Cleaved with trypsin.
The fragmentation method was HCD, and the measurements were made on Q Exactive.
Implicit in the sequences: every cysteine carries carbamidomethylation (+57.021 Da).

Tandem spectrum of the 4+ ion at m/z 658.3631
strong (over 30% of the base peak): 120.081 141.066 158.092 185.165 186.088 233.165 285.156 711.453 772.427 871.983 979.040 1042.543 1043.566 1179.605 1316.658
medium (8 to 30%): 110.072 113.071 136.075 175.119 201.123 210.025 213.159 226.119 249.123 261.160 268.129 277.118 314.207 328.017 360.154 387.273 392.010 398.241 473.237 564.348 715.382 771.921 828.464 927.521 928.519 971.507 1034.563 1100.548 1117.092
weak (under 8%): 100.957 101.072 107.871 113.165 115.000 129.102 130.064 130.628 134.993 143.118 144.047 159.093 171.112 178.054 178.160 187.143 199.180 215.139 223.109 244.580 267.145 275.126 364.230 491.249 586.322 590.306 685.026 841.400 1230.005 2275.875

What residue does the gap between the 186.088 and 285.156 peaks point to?
Spacing 99.068 -> valine (V), residue mass 99.068.

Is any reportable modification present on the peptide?
None to report.

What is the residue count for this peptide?
It has 23 residues.

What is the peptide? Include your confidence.
NAVLFETISLIIHHDSEPNLLVR
Confidence in the match: 99%
Other candidates: none in contention

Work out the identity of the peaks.
110.072 is immonium H, 120.081 is immonium F, 143.118 is int. AV-CO, 158.092 is a_2, 171.112 is int. AV, 175.119 is y_1, 185.165 is int. VL-CO, 186.088 is b_2, 187.143 is int. TI-CO, 201.123 is int. IS, 213.159 is int. VL, 215.139 is int. TI, 233.165 is int. LF-CO, 249.123 is int. FE-CO, 261.160 is int. LF, 267.145 is b_3-H2O, 268.129 is b_3-NH3, 275.126 is int. HH, 277.118 is int. FE, 285.156 is b_3, 314.207 is int. ISL, 387.273 is y_3, 398.241 is b_4, 491.249 is int. LFET, 590.306 is y_10 2+, 711.453 is y_6, 715.382 is y_12 2+, 771.921 is y_13 2+, 772.427 is y_13 2+ isotope, 828.464 is y_14 2+, 871.983 is y_15 2+, 927.521 is y_8, 928.519 is y_16 2+, 979.040 is y_17 2+, 1034.563 is y_18-H2O 2+, 1042.543 is y_9, 1043.566 is y_18 2+, 1117.092 is y_19 2+, 1179.605 is y_10, 1316.658 is y_11

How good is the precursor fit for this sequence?
theoretical_mz=658.3630; error=+0.2 ppm.

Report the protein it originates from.
AP-2 complex subunit alpha (AP2A2, A0ABI7W4J1), residues 306 to 328.

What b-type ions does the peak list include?
b2, b3 and b4.

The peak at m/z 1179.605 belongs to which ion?
The peak at m/z 1179.605 is the ion y_10, which here means the last 10 residues (HDSEPNLLVR), charge 1+.